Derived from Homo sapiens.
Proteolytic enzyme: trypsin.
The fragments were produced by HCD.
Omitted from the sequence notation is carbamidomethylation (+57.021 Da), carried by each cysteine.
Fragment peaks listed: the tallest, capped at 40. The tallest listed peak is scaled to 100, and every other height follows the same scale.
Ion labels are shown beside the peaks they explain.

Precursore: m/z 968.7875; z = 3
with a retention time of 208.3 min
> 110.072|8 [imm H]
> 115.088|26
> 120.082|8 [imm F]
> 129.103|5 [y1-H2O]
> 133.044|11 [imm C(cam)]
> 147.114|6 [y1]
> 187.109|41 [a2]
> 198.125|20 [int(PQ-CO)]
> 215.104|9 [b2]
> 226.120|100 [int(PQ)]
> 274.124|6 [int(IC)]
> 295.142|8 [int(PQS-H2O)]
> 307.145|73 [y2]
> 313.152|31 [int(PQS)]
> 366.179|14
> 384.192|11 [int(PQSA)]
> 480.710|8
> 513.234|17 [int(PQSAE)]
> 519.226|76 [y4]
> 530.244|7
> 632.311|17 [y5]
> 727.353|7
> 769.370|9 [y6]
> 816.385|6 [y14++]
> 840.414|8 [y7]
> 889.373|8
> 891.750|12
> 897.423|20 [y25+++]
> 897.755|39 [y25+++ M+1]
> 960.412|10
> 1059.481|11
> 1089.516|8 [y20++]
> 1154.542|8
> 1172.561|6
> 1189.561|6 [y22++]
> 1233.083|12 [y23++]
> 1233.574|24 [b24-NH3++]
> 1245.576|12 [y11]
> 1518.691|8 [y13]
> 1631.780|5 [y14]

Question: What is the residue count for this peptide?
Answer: 27 residues long.

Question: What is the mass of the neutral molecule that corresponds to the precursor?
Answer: 2903.341 Da; that is (m/z − 1.00728) times 3.

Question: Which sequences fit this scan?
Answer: DVPQSAEGGFDAVICLGNSFAHLPDCK
Est. probability: 99%